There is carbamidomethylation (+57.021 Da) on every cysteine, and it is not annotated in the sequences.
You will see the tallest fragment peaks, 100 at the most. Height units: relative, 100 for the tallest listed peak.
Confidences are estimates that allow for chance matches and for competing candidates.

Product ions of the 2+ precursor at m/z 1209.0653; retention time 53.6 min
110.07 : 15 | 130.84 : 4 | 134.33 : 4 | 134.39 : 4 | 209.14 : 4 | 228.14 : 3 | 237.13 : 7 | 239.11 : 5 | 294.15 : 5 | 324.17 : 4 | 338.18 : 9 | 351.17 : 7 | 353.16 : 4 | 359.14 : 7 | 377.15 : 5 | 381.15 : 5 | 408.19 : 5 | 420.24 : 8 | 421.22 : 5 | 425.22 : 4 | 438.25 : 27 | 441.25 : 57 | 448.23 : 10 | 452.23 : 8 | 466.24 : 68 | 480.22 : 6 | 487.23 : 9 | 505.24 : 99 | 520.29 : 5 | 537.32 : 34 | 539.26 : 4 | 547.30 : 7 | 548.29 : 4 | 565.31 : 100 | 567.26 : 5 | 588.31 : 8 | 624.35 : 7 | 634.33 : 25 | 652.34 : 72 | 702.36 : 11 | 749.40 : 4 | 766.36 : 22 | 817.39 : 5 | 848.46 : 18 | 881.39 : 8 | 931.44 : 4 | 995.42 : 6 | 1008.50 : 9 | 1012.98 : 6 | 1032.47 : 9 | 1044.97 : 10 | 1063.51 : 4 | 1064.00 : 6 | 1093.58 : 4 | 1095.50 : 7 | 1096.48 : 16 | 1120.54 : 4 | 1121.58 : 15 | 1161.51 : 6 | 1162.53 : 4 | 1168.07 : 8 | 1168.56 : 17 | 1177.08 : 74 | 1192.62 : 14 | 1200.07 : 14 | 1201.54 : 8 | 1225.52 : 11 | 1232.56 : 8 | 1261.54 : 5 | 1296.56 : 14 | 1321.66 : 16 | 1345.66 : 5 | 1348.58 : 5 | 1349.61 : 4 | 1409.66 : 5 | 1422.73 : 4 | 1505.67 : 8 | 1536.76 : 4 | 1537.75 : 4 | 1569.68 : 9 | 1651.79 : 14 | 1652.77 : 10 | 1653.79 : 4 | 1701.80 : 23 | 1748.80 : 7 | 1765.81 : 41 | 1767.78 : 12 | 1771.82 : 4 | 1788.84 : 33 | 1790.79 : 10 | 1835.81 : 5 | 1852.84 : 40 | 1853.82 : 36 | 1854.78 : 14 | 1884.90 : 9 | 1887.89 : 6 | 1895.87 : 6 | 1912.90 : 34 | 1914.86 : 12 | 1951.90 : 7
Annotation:
294.15  y2 +M[Oxidation]K
351.17  y3 +G
408.19  y4 +G
505.24  y5 +P
766.36  y7 +NF
881.39  y8 +D
995.42  y9 +N
1096.48  y10 +T
1225.52  y11 +E
1296.56  y12 +A
1409.66  y13 +L
1569.68  y14 +C
1852.84  y17 +SPV
1951.90  y18 +V
1044.97  y19++ +H
1095.50  y20++ +T
228.14  b2 +IN
466.24  b4 +TH
565.31  b5 +V
652.34  b6 +S
749.40  b7 +P
848.46  b8 +V
1008.50  b9 +C
1121.58  b10 +L
1192.62  b11 +A
1321.66  b12 +E
1422.73  b13 +T
1536.76  b14 +N
1651.79  b15 +D
1765.81  b16 +N
1912.90  b17 +F
441.25  y5-CH4SO
588.31  y6-CH4SO
702.36  y7-CH4SO
1032.47  y10-CH4SO
1232.56  y12-CH4SO
1505.67  y14-CH4SO
1701.80  y16-CH4SO
1788.84  y17-CH4SO
1835.81  y17-NH3
1887.89  y18-CH4SO
1012.98  y19-CH4SO++
1063.51  y20-CH4SO++
448.23  b4-H2O
547.30  b5-H2O
548.29  b5-NH3
634.33  b6-H2O
817.39  b15-H2O++
1748.80  b16-NH3
1895.87  b17-NH3
438.25  a4
537.32  a5
624.35  a6
1093.58  a10
1884.90  a17
1177.08  parent-CH4SO++
1200.07  parent-H2O++
209.14  internal HV-CO
237.13  internal HV
239.11  internal TH
324.17  internal HVS
338.18  internal THV
353.16  internal NTH
359.14  internal PGGM[Oxidation]
377.15  internal DNF
421.22  internal HVSP
425.22  internal THVS
452.23  internal NTHV
110.07  Imm-H
1064.00  y20-CH4SO++ isotope
1537.75  b14 isotope
Top candidate: INTHVSPVCLAETNDNFPGGM[Oxidation]K 99%
Formula: C102H161N29O35S2
Mass error: +0.4 ppm
Matched intensity: 84%
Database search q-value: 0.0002

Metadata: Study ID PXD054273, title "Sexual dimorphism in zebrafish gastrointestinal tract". The material is from Danio rerio. The protease here was trypsin. The mass spectrometer used was Q Exactive HF, with HCD as the fragmentation method.